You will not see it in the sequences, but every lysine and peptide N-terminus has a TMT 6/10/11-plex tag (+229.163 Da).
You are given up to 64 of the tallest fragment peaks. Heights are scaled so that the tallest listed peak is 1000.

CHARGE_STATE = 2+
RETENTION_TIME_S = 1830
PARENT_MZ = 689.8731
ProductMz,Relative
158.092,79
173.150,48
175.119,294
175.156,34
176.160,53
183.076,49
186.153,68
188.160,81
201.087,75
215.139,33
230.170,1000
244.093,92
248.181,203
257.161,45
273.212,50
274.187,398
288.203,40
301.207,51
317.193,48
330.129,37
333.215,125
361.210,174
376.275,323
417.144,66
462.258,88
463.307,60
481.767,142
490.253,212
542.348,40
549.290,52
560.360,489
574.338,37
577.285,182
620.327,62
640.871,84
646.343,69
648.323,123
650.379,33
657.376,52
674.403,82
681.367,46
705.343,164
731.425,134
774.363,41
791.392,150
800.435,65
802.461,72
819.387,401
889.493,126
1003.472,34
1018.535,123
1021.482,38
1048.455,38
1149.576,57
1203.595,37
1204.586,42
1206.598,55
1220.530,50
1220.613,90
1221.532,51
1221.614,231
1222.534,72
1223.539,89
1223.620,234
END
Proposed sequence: MESAGNPSK
Confidence in the match: 99%
Modified residues: only the fixed ones
Molecular formula: C52[13C]8H101N13[15N]2O19S
Calculated mass: 1377.7328 Da
Error: -0.8 ppm
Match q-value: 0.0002
From protein: RE33408p (egl, Q7YU43)
Neutral mass: 1377.732 Da
Order not fixed by the main ion series: none
Fragment annotation:
* 230.170 = tag ion
* 333.215 = a1
* 361.210 = b1
* 376.275 = y1
* 462.258 = a2
* 463.307 = y2
* 490.253 = b2
* 542.348 = y3-H2O
* 549.290 = a3
* 560.360 = y3
* 577.285 = b3
* 620.327 = a4
* 648.323 = b4
* 657.376 = y4-NH3
* 674.403 = y4
* 705.343 = b5
* 731.425 = y5
* 791.392 = a6
* 802.461 = y6
* 819.387 = b6
* 889.493 = y7
* 1003.472 = b8
* 1018.535 = y8

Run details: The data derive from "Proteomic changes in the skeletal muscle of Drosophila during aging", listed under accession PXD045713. Species: Drosophila melanogaster. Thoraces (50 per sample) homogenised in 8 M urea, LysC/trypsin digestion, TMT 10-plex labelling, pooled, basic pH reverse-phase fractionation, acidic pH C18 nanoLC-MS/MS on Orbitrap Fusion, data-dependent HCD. Conditions of this sample: run type: fraction series; strain: w1118; material: thorax (skeletal muscle), male; mixed conditions: age 1 week and 8 weeks; fraction: 14. Cleavage enzyme: trypsin. For these measurements the instrument was Orbitrap Fusion and fragmentation was done by HCD.